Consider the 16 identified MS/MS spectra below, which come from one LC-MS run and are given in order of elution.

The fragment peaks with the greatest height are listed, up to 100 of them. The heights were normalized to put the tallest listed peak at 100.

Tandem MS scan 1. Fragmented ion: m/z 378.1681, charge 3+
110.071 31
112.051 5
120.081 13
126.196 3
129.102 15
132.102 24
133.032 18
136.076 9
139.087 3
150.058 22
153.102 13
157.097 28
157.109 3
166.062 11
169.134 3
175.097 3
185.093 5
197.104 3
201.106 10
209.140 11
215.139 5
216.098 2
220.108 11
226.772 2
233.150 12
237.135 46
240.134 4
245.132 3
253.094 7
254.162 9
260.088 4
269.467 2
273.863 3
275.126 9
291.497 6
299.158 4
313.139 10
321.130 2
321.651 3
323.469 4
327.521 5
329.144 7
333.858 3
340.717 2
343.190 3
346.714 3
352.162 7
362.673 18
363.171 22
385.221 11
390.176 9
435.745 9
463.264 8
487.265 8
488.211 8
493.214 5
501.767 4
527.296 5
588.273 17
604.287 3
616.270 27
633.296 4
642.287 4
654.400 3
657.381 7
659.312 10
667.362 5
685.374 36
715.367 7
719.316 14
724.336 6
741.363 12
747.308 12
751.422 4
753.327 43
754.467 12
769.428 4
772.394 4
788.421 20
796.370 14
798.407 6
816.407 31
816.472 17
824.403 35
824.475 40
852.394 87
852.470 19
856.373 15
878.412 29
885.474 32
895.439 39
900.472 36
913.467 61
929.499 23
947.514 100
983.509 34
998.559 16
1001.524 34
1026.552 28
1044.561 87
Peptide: VHDESRQMM
Reliability: 90%
Competing matches: none in contention
Peak labels: 110.071 = immonium H, 150.058 = y_1+, 209.140 = a_2+, 237.135 = b_2+, 352.162 = b_3+, 362.673 = b_6++, 724.336 = b_6+, 824.403 = a_7+, 852.394 = b_7+

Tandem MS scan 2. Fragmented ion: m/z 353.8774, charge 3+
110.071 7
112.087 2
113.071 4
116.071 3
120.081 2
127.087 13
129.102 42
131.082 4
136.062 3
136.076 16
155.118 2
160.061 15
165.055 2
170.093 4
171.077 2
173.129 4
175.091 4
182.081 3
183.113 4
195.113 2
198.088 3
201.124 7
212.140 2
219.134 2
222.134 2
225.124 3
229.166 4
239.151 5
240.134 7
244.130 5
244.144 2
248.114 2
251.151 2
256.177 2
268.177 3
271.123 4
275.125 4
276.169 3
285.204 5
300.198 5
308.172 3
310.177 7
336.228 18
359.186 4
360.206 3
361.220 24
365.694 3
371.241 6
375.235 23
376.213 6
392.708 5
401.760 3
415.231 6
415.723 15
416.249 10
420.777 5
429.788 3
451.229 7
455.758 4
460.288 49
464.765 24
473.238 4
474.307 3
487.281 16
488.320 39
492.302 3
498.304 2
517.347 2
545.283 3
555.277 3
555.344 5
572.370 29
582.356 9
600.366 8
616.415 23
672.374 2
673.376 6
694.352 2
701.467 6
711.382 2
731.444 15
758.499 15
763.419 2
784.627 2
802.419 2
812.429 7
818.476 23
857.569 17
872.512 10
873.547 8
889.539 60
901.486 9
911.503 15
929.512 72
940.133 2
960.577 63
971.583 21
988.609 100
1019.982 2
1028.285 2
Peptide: IQSDKIRTV
Reliability: 99%
Competing matches: none in contention
Peak labels: 112.087 = immonium R-NH3, 201.124 = y_2-H2O+, 219.134 = y_2+, 225.124 = b_2-NH3+, 300.198 = y_5-NH3++, 371.241 = internal IRT, 375.235 = y_3+, 464.765 = y_8-H2O++, 488.320 = y_4+, 555.277 = b_5-NH3+, 616.415 = y_5+, 731.444 = y_6+, 818.476 = y_7+, 929.512 = y_8-NH3+
Probable co-eluting peptide: AMRKLVRSV (3+), giving 359.186 = b_3+, 361.220 = y_3+, 460.288 = y_4+, 487.281 = b_4+, 600.366 = b_5+, 701.467 = y_6+, 857.569 = y_7+, 988.609 = y_8+

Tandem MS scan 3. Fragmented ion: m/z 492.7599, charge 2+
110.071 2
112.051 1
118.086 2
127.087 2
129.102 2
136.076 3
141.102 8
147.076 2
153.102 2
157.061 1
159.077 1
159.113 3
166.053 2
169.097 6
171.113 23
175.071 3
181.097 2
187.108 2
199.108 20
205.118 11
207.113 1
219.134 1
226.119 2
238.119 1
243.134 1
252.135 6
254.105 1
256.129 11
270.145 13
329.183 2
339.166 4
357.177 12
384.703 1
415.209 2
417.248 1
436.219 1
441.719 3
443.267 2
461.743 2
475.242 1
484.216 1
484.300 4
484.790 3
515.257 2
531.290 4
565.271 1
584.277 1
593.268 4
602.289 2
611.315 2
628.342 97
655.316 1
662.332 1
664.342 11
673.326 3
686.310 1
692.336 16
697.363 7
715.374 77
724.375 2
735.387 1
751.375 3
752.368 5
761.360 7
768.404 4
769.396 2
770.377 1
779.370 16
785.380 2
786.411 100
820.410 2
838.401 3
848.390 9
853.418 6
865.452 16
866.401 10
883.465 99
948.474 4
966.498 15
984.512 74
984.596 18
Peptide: TPASPNREL
Reliability: 99%
Competing matches: none in contention
Peak labels: 141.102 = internal PA-CO, 159.077 = internal AS, 169.097 = internal PA, 171.113 = a_2+, 181.097 = b_2-H2O+, 199.108 = b_2+, 238.119 = internal PAS-H2O, 243.134 = y_2-H2O+, 252.135 = b_3-H2O+, 256.129 = internal PAS, 270.145 = b_3+, 329.183 = a_4+, 339.166 = b_4-H2O+, 357.177 = b_4+, 384.703 = y_7-H2O++, 417.248 = y_3+, 436.219 = b_5-H2O+, 531.290 = y_4+, 611.315 = y_5-NH3+, 628.342 = y_5+, 697.363 = y_6-H2O+, 715.374 = y_6+, 724.375 = b_7+, 768.404 = y_7-H2O+, 786.411 = y_7+, 853.418 = b_8+, 865.452 = y_8-H2O+, 883.465 = y_8+, 984.512 = p+
Probable co-eluting peptide: YARDSVSSV (2+), giving 118.086 = y_1+, 205.118 = y_2+, 593.268 = b_5+, 692.336 = b_6+, 779.370 = b_7+, 866.401 = b_8+

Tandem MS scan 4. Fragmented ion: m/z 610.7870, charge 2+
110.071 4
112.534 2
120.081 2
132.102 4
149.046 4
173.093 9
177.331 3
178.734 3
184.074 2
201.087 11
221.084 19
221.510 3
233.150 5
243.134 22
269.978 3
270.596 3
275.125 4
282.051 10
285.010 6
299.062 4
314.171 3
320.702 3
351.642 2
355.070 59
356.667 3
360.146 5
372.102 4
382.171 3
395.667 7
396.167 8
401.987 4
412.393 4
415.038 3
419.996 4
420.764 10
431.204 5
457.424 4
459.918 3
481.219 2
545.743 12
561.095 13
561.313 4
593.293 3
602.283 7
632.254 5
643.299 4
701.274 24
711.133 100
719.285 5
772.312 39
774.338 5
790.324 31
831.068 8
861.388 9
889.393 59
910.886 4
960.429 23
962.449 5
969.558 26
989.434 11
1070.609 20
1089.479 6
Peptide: HHDNQSAVAEL
Reliability: 99%
Competing matches: none in contention
Peak labels: 110.071 = immonium H, 132.102 = y_1+, 243.134 = y_2-H2O+, 275.125 = b_2+, 314.171 = y_3-H2O+, 360.146 = b_6++, 395.667 = b_7++, 632.254 = b_5+, 701.274 = b_6-H2O+, 719.285 = b_6+, 772.312 = b_7-H2O+, 790.324 = b_7+, 889.393 = b_8+, 960.429 = b_9+, 1089.479 = b_10+

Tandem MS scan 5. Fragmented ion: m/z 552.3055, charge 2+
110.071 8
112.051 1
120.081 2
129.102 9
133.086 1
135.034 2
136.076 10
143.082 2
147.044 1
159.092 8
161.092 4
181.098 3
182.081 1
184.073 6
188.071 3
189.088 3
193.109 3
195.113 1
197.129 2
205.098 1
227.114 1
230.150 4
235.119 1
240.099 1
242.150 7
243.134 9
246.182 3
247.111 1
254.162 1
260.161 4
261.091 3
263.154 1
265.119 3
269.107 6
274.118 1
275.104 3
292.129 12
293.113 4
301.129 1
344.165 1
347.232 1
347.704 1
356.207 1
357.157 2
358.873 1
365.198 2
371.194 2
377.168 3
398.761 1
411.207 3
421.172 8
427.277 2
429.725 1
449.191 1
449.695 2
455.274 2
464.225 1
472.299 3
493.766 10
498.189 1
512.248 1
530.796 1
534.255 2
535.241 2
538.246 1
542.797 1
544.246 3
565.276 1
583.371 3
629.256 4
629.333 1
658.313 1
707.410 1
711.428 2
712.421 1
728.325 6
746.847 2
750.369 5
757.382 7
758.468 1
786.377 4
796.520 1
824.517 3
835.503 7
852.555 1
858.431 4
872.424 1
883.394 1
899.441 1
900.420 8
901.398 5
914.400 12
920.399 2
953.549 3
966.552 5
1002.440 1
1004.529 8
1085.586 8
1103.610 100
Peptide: HMKNFVTKV
Reliability: 90%
Competing matches: none in contention
Peak labels: 110.071 = immonium H, 120.081 = immonium F, 246.182 = y_2+, 269.107 = b_2+, 347.232 = y_3+, 493.766 = b_8++, 658.313 = b_5+, 707.410 = y_6+, 757.382 = b_6+, 835.503 = y_7+, 858.431 = b_7+, 966.552 = y_8+, 1103.610 = p+

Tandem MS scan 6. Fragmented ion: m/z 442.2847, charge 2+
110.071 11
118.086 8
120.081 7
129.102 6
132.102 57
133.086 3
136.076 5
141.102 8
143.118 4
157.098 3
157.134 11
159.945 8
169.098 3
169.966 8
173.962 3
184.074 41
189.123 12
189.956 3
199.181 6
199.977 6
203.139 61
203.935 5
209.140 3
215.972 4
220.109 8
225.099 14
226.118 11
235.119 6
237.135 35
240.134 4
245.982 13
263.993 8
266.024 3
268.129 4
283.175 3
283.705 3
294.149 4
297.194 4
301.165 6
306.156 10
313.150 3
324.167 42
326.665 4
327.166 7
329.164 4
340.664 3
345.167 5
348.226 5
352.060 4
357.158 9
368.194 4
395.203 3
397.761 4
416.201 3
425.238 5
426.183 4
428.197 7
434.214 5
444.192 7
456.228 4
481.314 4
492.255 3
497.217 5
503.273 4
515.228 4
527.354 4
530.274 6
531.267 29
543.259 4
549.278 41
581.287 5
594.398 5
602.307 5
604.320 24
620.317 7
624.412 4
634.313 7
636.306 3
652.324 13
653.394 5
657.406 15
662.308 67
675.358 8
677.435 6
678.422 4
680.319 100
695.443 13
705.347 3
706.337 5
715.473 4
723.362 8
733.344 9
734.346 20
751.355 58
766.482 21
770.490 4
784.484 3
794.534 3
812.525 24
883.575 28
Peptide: APAKIITAV
Reliability: 90%
Competing matches: none in contention
Peak labels: 118.086 = y_1+, 141.102 = a_2+, 169.098 = b_2+, 189.123 = y_2+, 240.134 = b_3+, 348.226 = b_7++, 397.761 = y_8-H2O++, 481.314 = b_5+, 594.398 = b_6+, 677.435 = b_7-H2O+, 678.422 = b_7-NH3+, 695.443 = b_7+, 715.473 = y_7+, 766.482 = b_8+, 812.525 = y_8+

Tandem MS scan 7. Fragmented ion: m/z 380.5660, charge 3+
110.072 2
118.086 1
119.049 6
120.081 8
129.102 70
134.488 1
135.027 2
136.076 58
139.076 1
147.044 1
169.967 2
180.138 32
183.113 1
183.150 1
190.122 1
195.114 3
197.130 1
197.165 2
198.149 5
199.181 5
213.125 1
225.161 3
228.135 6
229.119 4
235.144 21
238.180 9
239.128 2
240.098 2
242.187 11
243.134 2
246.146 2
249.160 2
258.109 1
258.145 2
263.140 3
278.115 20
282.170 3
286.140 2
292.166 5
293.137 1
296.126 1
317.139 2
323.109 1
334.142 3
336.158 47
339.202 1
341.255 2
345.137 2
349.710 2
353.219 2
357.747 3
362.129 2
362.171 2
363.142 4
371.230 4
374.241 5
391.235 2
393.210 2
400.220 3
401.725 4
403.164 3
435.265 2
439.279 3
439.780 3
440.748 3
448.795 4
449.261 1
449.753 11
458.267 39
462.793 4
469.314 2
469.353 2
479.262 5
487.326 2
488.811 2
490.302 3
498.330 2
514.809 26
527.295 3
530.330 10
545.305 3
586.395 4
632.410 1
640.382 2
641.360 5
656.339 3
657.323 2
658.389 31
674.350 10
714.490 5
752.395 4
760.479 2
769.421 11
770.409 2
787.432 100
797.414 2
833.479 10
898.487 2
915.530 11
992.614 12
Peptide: YVYKVLKQV
Reliability: 90%
Competing matches: none in contention
Peak labels: 118.086 = y_1+, 136.076 = immonium Y, 228.135 = y_2-H2O+, 229.119 = y_2-NH3+, 235.144 = a_2+, 246.146 = y_2+, 263.140 = b_2+, 357.747 = y_6++, 374.241 = y_3+, 439.279 = y_7++, 469.314 = y_4-H2O+, 487.326 = y_4+, 488.811 = y_8++, 586.395 = y_5+, 714.490 = y_6+

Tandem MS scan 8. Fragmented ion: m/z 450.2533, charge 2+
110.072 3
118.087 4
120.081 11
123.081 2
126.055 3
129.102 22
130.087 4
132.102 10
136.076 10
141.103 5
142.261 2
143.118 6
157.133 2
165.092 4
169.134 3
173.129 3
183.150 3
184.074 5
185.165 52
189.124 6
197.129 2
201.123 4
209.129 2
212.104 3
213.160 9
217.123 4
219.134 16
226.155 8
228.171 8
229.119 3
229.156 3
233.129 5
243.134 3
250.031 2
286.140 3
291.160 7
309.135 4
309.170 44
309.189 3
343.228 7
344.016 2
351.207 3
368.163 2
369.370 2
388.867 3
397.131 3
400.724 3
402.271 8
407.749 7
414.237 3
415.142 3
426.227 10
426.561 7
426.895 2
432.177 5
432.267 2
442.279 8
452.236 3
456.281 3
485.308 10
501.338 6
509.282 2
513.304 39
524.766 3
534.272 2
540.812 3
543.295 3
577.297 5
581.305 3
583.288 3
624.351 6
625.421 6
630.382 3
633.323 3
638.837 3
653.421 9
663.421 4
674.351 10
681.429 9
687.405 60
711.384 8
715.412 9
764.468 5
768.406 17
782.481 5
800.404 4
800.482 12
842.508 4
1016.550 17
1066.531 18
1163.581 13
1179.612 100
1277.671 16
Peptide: KPPPGFSGL
Reliability: 90%
Competing matches: none in contention
Peak labels: 120.081 = immonium F, 132.102 = y_1+, 189.124 = y_2+, 209.129 = b_2-NH3+, 226.155 = b_2+, 577.297 = y_6+, 624.351 = b_6+, 674.351 = y_7+, 711.384 = b_7+, 768.406 = b_8+

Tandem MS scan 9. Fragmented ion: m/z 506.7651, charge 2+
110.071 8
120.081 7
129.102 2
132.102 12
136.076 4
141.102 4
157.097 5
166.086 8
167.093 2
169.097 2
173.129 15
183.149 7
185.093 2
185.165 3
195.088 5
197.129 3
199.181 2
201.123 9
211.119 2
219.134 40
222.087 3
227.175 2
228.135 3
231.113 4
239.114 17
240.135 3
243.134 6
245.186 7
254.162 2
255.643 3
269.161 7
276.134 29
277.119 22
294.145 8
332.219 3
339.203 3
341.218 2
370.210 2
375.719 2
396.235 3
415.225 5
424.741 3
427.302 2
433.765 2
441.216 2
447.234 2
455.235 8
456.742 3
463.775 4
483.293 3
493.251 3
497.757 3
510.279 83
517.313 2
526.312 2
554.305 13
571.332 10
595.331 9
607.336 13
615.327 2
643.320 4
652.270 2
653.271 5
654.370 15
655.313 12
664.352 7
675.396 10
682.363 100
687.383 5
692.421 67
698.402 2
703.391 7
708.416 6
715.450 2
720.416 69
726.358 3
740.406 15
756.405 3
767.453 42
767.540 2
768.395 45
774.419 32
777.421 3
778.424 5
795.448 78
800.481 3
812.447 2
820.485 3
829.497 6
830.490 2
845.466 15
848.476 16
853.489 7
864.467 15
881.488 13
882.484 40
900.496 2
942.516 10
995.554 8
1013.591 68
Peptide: THSGLFTHL
Reliability: 90%
Competing matches: none in contention
Peak labels: 110.071 = immonium H, 120.081 = immonium F, 132.102 = y_1+, 211.119 = a_2+, 239.114 = b_2+, 269.161 = y_2+, 370.210 = y_3+, 441.216 = b_8++, 447.234 = y_8-H2O++, 497.757 = p-H2O++, 615.327 = a_6+, 643.320 = b_6+, 687.383 = y_6+, 726.358 = b_7-H2O+, 756.405 = y_7-H2O+, 774.419 = y_7+

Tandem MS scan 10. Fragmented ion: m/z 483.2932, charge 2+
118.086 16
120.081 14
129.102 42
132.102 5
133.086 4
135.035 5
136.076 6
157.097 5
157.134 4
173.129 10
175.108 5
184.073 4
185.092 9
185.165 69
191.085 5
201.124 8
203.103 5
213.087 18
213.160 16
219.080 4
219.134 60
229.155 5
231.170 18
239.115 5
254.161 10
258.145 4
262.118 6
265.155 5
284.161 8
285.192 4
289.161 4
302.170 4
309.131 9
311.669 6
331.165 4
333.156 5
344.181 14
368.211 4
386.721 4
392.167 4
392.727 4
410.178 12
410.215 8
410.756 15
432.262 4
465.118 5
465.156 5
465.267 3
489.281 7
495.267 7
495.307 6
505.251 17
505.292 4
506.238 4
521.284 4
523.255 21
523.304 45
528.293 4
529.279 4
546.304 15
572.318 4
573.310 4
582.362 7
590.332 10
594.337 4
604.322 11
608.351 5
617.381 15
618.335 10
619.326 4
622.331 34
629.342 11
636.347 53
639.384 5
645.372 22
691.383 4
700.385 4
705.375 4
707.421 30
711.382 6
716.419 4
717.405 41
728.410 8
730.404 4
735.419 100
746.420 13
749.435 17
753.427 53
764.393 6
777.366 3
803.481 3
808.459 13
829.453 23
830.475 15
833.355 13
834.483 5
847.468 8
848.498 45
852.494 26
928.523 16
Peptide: IVNGHTLLV
Reliability: 99%
Competing matches: none in contention
Peak labels: 118.086 = y_1+, 185.165 = a_2+, 213.160 = b_2+, 231.170 = y_2+, 309.131 = internal NGH, 311.669 = b_6++, 368.211 = b_7++, 410.178 = internal NGHT, 521.284 = b_5+, 582.362 = y_5+, 594.337 = a_6+, 604.322 = b_6-H2O+, 622.331 = b_6+, 639.384 = y_6+, 707.421 = a_7+, 717.405 = b_7-H2O+, 735.419 = b_7+, 753.427 = y_7+, 834.483 = y_8-H2O+, 848.498 = b_8+, 852.494 = y_8+

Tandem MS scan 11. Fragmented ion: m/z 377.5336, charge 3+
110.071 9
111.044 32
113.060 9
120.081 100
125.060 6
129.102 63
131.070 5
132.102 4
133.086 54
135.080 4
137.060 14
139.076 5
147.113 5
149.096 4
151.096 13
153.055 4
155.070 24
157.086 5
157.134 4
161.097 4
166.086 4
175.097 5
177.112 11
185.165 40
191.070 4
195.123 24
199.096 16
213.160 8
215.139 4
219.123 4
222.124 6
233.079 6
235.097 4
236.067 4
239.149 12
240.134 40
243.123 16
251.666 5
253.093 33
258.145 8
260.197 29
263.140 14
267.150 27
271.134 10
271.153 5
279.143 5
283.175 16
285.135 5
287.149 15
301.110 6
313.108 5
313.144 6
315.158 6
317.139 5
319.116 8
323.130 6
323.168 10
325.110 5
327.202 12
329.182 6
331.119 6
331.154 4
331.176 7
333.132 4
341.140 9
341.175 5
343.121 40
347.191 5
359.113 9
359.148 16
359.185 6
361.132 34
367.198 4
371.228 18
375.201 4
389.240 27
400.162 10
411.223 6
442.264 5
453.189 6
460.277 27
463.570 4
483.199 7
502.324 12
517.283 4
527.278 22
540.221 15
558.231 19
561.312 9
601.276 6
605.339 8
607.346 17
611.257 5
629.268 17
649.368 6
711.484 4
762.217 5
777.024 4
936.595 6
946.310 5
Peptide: DHFTGAIEKL
Reliability: 99%
Competing matches: none in contention
Peak labels: 110.071 = immonium H, 120.081 = immonium F, 132.102 = y_1+, 195.123 = y_3++, 251.666 = y_4++, 253.093 = b_2+, 260.197 = y_2+, 371.228 = y_3-H2O+, 389.240 = y_3+, 400.162 = b_3+, 442.264 = internal AIEK, 483.199 = b_4-H2O+, 502.324 = y_4+, 540.221 = b_5-H2O+, 558.231 = b_5+, 601.276 = a_6+, 611.257 = b_6-H2O+, 629.268 = b_6+

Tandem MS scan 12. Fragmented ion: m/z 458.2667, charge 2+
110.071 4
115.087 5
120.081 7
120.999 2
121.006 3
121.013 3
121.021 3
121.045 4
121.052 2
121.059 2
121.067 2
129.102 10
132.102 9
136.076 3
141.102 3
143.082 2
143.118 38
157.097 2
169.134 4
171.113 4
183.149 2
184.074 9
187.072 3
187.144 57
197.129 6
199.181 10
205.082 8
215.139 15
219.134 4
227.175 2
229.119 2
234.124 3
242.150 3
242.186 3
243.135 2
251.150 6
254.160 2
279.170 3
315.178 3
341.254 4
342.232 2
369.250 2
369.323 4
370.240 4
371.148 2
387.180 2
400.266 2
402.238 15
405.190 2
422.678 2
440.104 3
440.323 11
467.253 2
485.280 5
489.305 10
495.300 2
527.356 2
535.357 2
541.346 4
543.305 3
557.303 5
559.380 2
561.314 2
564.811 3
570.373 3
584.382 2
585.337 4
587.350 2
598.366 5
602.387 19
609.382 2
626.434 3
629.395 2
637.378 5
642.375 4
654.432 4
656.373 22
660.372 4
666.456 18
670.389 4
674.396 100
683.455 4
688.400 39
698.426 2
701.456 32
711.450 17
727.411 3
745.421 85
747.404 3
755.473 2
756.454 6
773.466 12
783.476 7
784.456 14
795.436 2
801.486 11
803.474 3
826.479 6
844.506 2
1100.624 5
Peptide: GLASRILDA
Reliability: 99%
Competing matches: none in contention
Peak labels: 143.118 = a_2+, 171.113 = b_2+, 187.072 = y_2-H2O+, 205.082 = y_2+, 242.150 = b_3+, 315.178 = internal ASR, 485.280 = b_5+, 570.373 = a_6+, 587.350 = y_5+, 598.366 = b_6+, 656.373 = y_6-H2O+, 683.455 = a_7+, 711.450 = b_7+, 727.411 = y_7-H2O+, 745.421 = y_7+, 826.479 = b_8+
Probable co-eluting peptide: AAVPRAAFL (2+), giving 132.102 = y_1+, 143.082 = b_2+, 279.170 = y_2+, 495.300 = b_5+, 637.378 = b_7+, 674.396 = y_6+, 773.466 = y_7+, 844.506 = y_8+

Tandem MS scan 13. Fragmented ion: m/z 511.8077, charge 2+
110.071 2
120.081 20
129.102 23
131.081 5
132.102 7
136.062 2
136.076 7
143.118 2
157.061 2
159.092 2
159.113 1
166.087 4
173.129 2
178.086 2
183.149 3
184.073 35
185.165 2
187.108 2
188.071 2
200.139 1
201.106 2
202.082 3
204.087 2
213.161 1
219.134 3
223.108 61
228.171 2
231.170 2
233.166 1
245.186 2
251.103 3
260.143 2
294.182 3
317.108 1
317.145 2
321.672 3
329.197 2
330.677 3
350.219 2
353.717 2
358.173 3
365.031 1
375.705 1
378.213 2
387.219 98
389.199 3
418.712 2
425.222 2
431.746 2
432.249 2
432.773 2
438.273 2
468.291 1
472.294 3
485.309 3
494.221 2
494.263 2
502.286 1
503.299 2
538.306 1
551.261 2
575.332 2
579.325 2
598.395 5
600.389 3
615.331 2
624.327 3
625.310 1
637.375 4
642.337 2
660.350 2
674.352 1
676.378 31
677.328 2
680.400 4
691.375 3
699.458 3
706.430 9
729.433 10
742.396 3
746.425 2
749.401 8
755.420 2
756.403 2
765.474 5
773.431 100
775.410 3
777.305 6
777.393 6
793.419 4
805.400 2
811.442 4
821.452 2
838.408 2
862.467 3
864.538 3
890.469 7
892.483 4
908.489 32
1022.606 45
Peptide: SAVKVLMKF
Reliability: 90%
Competing matches: none in contention
Peak labels: 120.081 = immonium F, 131.081 = a_2+, 166.087 = y_1+, 294.182 = y_2+, 425.222 = y_3+, 432.773 = y_7++, 468.291 = y_8++, 485.309 = b_5+, 503.299 = p-NH3++, 538.306 = y_4+, 598.395 = b_6+, 637.375 = y_5+, 729.433 = b_7+, 765.474 = y_6+, 864.538 = y_7+, 1022.606 = p+

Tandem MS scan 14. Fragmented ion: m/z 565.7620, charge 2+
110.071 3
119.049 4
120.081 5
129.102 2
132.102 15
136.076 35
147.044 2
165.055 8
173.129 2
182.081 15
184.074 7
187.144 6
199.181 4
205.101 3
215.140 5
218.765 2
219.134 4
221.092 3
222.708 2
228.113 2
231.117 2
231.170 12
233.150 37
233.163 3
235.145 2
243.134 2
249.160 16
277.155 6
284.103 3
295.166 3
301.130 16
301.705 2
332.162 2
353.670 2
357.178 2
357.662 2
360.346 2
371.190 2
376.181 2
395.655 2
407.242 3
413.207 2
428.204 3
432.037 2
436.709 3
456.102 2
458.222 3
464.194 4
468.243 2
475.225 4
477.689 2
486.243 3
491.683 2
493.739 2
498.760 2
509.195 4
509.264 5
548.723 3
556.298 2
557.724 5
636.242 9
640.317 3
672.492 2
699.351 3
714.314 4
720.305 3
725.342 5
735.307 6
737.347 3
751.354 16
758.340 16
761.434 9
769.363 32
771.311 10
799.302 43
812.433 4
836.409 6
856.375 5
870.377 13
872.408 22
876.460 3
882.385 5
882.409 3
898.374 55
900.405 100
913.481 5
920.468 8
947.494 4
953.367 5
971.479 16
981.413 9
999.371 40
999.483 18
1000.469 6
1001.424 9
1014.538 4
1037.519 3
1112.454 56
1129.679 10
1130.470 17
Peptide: YHYGDYVTL
Reliability: 99%
Competing matches: none in contention
Peak labels: 110.071 = immonium H, 132.102 = y_1+, 136.076 = immonium Y, 215.140 = y_2-H2O+, 233.150 = y_2+, 301.130 = b_2+, 464.194 = b_3+, 475.225 = y_8-H2O++, 636.242 = b_5+, 771.311 = a_6+, 799.302 = b_6+, 870.377 = a_7+, 898.374 = b_7+, 981.413 = b_8-H2O+

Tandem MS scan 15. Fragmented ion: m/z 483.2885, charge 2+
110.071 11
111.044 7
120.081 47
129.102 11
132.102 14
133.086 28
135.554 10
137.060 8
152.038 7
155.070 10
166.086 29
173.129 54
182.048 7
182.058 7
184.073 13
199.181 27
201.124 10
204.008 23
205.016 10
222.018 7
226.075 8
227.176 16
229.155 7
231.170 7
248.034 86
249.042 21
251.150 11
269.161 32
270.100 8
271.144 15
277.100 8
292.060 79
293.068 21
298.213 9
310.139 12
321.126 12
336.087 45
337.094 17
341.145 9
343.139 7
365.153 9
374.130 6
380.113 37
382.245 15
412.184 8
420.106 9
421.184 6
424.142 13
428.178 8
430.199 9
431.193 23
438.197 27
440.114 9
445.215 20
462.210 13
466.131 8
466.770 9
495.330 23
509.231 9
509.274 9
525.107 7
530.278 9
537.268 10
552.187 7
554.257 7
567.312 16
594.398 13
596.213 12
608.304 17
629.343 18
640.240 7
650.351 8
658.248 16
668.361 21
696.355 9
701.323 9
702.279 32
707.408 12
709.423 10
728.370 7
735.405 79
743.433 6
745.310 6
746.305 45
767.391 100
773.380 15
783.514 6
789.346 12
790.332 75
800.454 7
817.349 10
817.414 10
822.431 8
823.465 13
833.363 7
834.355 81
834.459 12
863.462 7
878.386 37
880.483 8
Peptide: IIAPPDQVI
Reliability: 90%
Competing matches: none in contention
Peak labels: 132.102 = y_1+, 199.181 = a_2+, 227.176 = b_2+, 231.170 = y_2+, 298.213 = b_3+, 650.351 = y_6-H2O+, 668.361 = y_6+, 707.408 = a_7+, 735.405 = b_7+

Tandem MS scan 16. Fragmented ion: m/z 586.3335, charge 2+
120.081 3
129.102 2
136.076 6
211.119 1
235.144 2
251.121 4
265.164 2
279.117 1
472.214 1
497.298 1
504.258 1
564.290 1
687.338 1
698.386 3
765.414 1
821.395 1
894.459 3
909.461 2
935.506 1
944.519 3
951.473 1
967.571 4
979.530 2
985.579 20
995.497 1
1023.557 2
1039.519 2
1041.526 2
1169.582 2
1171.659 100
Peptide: ARDELILRW
Reliability: 90%
Competing matches: none in contention
Peak labels: 211.119 = b_2-NH3+, 472.214 = b_4+, 698.386 = b_6+, 944.519 = y_7+, 967.571 = b_8+, 1171.659 = p+

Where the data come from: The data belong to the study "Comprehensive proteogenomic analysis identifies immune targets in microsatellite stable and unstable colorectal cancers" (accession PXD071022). Source species: Homo sapiens. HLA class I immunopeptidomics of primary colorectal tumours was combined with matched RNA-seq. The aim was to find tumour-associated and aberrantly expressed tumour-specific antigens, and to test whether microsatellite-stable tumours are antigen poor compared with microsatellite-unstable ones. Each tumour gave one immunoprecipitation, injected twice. Sample conditions: material: primary tumor tissue (colon); clinical group: colorectal adenocarcinoma; extract: HLA class I peptides (W6/32 immunoprecipitation). No protease was added before measurement. Note that the instrument was Orbitrap Ascend.